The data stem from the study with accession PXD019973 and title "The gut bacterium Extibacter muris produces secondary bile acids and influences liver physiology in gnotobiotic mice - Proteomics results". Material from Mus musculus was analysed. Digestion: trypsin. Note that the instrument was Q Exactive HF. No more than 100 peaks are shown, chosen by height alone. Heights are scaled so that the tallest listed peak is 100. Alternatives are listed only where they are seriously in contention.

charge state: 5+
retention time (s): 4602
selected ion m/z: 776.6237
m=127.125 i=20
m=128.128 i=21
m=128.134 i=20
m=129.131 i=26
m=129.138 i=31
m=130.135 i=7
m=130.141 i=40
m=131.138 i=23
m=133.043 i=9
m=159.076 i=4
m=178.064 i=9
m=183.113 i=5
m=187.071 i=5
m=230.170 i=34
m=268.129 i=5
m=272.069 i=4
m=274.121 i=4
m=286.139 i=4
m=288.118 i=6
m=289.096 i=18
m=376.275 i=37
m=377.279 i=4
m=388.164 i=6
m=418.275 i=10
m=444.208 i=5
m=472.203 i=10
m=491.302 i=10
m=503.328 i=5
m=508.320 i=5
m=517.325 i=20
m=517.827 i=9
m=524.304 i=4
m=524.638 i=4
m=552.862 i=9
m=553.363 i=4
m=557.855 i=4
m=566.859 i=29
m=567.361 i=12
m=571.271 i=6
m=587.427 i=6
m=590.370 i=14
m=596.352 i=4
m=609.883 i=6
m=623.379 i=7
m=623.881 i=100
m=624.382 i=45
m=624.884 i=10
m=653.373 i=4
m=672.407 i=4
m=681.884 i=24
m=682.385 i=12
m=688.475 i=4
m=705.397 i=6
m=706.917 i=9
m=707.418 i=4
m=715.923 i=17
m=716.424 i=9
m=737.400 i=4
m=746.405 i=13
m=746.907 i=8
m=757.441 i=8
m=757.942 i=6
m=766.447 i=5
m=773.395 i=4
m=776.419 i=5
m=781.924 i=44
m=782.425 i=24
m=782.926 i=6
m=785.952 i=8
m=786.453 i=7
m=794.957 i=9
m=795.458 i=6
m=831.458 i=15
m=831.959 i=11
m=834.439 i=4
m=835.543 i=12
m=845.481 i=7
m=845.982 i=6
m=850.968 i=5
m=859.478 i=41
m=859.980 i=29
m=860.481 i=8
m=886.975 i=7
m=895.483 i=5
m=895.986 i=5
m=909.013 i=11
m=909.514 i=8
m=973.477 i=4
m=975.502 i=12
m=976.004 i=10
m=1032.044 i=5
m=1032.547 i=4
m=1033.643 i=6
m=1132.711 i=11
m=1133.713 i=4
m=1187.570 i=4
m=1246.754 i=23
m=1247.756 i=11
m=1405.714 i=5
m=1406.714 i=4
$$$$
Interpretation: (tmt)-K(tmt)TFPTVNPSTGEVIC(cam)QVAEGNK(tmt)EDVDK(tmt)
Estimated confidence: 0.99
Mods: a TMT 6/10/11-plex tag on the N-terminus, a TMT 6/10/11-plex tag on K1, carbamidomethylation on C15, a TMT 6/10/11-plex tag on K22 and a TMT 6/10/11-plex tag on K27 | Theoretical neutral mass: 3878.0907 Da | Precursor error: -2.2 ppm | Share of listed intensity explained: 92% | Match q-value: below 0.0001
Interpreted peaks: 376.275 y1; 491.302 y2; 590.370 y3; 705.397 y4; 834.439 y5; 596.352 y6^2; 653.373 y7^2; 681.884 y8^2; 746.405 y9^2; 781.924 y10^2; 831.458 y11^2; 895.483 y12^2; 975.502 y13^2; 1032.044 y14^2; 587.427 b1; 688.475 b2; 835.543 b3; 418.275 b3^2; 1033.643 b5; 517.325 b5^2; 1132.711 b6; 566.859 b6^2; 1246.754 b7; 623.881 b7^2; 672.407 b8^2; 715.923 b9^2; 766.447 b10^2; 794.957 b11^2; 859.478 b12^2; 909.013 b13^2; 737.400 y9-18^2; 886.975 y12-17^2; 508.320 b5-18^2; 557.855 b6-18^2; 706.917 b9-18^2; 757.441 b10-18^2; 785.952 b11-18^2; 850.968 b12-17^2; 159.076 internal-TG; 187.071 internal-GE; 268.129 internal-PST-18; 274.121 internal-IC(cam); 286.139 internal-PST; 288.118 internal-TGE; 289.096 internal-C(cam)Q; 388.164 internal-C(cam)QV; 472.203 internal-PSTGE; 571.271 internal-PSTGEV; 133.043 C(cam) immonium; 230.170 tag ion; 127.125 reporter; 128.128 reporter; 128.134 reporter; 129.131 reporter; 129.138 reporter; 130.135 reporter; 130.141 reporter; 131.138 reporter; 377.279 y1 isotope; 517.827 b5^2 isotope; 567.361 b6^2 isotope; 624.382 b7^2 isotope; 624.884 b7^2 2nd isotope; 682.385 y8^2 isotope; 707.418 b9-18^2 isotope; 716.424 b9^2 isotope; 746.907 y9^2 isotope; 757.942 b10-18^2 isotope; 782.425 y10^2 isotope; 782.926 y10^2 2nd isotope; 786.453 b11-18^2 isotope; 795.458 b11^2 isotope; 831.959 y11^2 isotope; 859.980 b12^2 isotope; 860.481 b12^2 2nd isotope; 895.986 y12^2 isotope; 909.514 b13^2 isotope; 976.004 y13^2 isotope; 1032.547 y14^2 isotope; 1133.713 b6 isotope; 1247.756 b7 isotope